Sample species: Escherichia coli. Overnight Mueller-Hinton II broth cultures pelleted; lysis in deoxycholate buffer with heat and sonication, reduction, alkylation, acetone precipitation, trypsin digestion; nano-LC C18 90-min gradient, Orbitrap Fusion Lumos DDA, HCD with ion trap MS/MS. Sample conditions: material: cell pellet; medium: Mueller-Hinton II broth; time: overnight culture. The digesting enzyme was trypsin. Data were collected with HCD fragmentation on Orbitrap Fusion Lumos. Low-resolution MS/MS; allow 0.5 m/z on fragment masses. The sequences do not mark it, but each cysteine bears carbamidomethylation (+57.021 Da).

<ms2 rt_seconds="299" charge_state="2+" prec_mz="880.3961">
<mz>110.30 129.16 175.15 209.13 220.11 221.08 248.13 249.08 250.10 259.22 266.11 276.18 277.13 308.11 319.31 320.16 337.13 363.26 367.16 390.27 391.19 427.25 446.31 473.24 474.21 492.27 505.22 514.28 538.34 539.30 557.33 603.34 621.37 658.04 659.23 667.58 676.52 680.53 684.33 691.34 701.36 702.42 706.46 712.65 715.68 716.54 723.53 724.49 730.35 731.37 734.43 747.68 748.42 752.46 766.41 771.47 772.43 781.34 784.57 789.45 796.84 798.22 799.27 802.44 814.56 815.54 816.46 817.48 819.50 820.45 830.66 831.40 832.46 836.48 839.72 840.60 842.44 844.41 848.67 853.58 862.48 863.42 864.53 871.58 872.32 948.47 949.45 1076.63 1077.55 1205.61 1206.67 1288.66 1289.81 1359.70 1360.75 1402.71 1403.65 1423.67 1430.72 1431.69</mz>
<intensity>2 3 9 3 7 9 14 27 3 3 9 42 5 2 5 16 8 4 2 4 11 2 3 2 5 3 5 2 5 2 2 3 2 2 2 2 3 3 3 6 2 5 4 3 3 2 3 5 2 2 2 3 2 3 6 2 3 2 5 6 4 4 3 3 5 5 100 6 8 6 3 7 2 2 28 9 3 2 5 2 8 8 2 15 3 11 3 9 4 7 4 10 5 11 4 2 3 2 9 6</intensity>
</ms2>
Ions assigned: 175.15: y1 +R, 276.18: y2 +T, 505.22: y4 +ND, 691.34: y5 +W, 819.50: y6 +Q, 948.47: y7 +E, 1076.63: y8 +K, 1205.61: y9 +E, 603.34: y9^2, 1423.67: y11 +AM[+15.9949], 816.46: y13^2 +HA, 266.11: b2 +QH, 337.13: b3 +A, 684.33: b6 +AM[+15.9949]E, 259.22: y2-NH3, 802.44: y6-NH3, 248.13: b2-H2O, 249.08: b2-NH3, 320.16: b3-NH3, 390.27: b4-H2O, 391.19: y3 or b4-NH3, 871.58: prec-H2O^2, 820.45: y6 M+1, 949.45: y7 M+1, 1077.55: y8 M+1, 1206.67: y9 M+1
Likeliest peptide: QHAAM[+15.9949]EKEQWNDTR
Estimated probability: 0.99
Molecular formula: C72H110N24O26S | Monoisotopic mass: 1758.7744 Da | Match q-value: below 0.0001 | Protein: UPF0482 protein YnfB (ynfB, P76170) | Protein positions: 45-58 | Order not fixed by the main ion series: A4-M5, N11-D12